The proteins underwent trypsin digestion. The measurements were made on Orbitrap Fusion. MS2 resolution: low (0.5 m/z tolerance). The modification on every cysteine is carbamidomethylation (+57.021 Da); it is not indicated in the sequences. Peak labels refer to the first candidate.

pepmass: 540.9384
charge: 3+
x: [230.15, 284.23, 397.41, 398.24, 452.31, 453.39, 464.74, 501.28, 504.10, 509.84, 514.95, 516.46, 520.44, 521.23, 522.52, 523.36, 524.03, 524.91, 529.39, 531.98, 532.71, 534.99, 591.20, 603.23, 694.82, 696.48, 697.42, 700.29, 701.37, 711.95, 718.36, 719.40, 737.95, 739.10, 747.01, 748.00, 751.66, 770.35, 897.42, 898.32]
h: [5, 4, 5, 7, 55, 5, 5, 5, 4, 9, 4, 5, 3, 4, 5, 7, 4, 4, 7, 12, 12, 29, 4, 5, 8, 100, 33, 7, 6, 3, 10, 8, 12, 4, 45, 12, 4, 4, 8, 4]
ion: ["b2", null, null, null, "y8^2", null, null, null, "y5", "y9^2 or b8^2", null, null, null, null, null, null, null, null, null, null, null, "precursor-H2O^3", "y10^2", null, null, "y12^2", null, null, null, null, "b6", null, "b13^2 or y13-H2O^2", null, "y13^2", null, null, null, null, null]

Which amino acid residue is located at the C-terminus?
Lysine [K].

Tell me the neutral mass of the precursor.
Using (m/z − 1.00728) × 3, the mass is 1619.793 Da.

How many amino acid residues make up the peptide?
The peptide is 14 residues long.

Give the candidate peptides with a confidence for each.
KTPLYDYHVENGGK
Probability correct: 99%

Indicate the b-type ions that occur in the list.
b2 and b6.

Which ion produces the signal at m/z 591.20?
The peak at m/z 591.20 is the ion y10^2, which here means the last 10 residues (YDYHVENGGK), charge 2+.

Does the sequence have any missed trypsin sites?
Missed cleavage count: 1; located after K1.

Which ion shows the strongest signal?
The ion y12^2 gives the peak at m/z 696.48; it corresponds to the last 12 residues (PLYDYHVENGGK), charge 2+.